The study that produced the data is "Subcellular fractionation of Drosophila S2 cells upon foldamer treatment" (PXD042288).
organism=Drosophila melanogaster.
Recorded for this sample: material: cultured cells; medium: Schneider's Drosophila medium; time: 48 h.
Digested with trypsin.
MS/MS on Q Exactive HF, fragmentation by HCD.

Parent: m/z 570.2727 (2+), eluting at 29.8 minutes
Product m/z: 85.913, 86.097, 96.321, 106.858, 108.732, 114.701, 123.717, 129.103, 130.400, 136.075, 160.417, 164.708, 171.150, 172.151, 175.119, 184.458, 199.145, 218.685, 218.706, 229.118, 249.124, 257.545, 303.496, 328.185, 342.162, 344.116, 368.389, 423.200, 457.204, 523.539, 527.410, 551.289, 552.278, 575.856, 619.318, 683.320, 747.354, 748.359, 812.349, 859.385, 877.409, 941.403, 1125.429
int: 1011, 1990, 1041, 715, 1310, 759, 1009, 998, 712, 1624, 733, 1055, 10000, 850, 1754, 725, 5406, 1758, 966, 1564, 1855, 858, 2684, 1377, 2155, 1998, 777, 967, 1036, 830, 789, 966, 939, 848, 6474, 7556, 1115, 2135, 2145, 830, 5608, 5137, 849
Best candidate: VVEEPYTM(+15.99)R
Match confidence: 99%
Modified residues: oxidation on M8; Calculated monoisotopic mass: 1138.5329 Da; Mass error: -1.8 ppm; Cleavages seen: 5 of 8; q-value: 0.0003; Source protein: Protein clueless (clu, A1ZAB5); Measured neutral mass: 1138.531 Da; Order taken from the database: P5-Y6, T7-M8
Annotation:
175.119  y1
423.200  y3
683.320  y5
342.162  y5(2+)
812.349  y6
941.403  y7
199.145  b2
328.185  b3
619.318  y5-64
748.359  y6-64
877.409  y7-64
171.150  a2
229.118  internal-VE
136.075  imm(Y)
172.151  a2+i